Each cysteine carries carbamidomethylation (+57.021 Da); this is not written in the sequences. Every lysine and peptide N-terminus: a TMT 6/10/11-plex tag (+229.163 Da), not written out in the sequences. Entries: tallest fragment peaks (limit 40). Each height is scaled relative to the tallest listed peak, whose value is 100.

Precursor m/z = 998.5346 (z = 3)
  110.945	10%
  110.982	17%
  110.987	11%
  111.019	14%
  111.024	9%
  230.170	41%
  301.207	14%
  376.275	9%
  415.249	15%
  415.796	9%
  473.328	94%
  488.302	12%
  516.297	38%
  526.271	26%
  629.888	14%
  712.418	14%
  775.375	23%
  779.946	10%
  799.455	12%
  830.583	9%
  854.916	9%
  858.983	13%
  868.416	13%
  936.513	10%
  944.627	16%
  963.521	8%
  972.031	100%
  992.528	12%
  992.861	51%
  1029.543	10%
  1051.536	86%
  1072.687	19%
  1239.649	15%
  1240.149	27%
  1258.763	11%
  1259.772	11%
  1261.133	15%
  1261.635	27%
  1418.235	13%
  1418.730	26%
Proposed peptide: ANTPVSHDPESANWWQNKPK
Estimated confidence: very high, 99%
Modified residues: only the fixed ones
Calculated monoisotopic mass: 2992.5764 Da
Precursor error: +1.9 ppm
Backbone bonds with an ion: 16 of 19
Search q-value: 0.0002
Protein: Formate dehydrogenase-N subunit alpha (fdnG, A0ABX6NIA5)
Position in protein: 476-495
Protein's organism: Oceanidesulfovibrio marinus
Residues whose order the peaks leave open: P4-V5, P9-E10, S11-A12
Peak labels: 376.275 -> y1, 473.328 -> y2, 830.583 -> y3, 415.796 -> y3(2+), 944.627 -> y4, 1072.687 -> y5, 1258.763 -> y6, 629.888 -> y6(2+), 779.946 -> y8(2+), 858.983 -> y10(2+), 972.031 -> y12(2+), 1029.543 -> y13(2+), 1239.649 -> y17(2+), 301.207 -> b1, 415.249 -> b2, 516.297 -> b3, 712.418 -> b5, 799.455 -> b6, 936.513 -> b7, 1051.536 -> b8, 526.271 -> b8(2+), 775.375 -> b13(2+), 868.416 -> b14(2+), 1261.133 -> b18(2+), 963.521 -> y12-NH3(2+), 488.302 -> a3, 992.528 -> precursor-H2O(3+), 992.861 -> precursor-NH3(3+), 230.170 -> whole tag, 1240.149 -> y17(2+) 13C, 1259.772 -> y6 13C, 1261.635 -> b18(2+) 13C

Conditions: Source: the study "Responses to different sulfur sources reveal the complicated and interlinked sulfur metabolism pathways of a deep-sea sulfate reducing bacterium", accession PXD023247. Origin (species): Oceanidesulfovibrio marinus. Sample conditions: run type: fraction series; strain: CS1; material: cells. Digestion of the proteins employed trypsin. Spectra from Q Exactive Plus, fragmentation method HCD.